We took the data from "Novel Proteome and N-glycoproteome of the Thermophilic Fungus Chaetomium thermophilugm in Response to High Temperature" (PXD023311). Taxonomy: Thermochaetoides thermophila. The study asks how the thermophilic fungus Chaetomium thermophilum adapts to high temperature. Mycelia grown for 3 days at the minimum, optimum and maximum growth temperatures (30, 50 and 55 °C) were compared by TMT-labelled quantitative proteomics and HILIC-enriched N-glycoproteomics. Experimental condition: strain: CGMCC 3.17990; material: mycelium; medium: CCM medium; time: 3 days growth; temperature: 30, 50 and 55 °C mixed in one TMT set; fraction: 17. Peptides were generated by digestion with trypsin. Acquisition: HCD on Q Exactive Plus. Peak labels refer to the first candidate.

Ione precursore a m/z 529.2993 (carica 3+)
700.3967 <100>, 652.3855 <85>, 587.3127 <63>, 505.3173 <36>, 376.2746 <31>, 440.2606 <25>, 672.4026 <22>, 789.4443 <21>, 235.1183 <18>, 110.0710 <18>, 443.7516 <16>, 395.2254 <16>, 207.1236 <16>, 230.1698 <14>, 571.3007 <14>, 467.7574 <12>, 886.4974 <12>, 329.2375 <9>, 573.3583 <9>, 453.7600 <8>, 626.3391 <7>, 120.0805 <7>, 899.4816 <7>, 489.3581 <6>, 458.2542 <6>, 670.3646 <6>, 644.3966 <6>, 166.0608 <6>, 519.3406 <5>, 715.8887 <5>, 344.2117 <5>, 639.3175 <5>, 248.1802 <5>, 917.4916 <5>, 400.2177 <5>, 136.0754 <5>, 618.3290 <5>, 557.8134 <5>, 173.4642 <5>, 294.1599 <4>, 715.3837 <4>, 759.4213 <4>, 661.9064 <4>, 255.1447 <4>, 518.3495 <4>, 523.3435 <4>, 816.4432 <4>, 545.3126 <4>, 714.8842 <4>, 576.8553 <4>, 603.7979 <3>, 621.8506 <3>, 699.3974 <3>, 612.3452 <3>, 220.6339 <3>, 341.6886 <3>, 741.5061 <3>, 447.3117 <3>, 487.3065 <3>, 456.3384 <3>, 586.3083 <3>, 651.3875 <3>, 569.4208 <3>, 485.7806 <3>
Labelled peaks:
- y1 +K(+229.16), 376.2746
- y2 +E, 505.3173
- y3 +F, 652.3855
- y4 +H, 789.4443
- y4 2+, 395.2254
- y5 +P, 886.4974
- y5 2+, 443.7516
- b1 +(+229.16)-N, 344.2117
- b3 +WG, 587.3127
- b4 +L, 700.3967
- b6 2+ +PH, 467.7574
- y2-H2O, 487.3065
- a4, 672.4026
- int PH-CO, 207.1236
- int PH, 235.1183
- immonium H, 110.0710
- immonium F, 120.0805
- whole tag, 230.1698
Assignment: (+229.16)-NWGLPHFEK(+229.16)
Confidence in the match: 0.99
Modifications: a TMT 6/10/11-plex tag on the N-terminus and a TMT 6/10/11-plex tag on K9 | Chemical formula: C70[13C]8H114N16[15N]2O17 | Explained intensity: 67% | Bonds covered: 7 of 8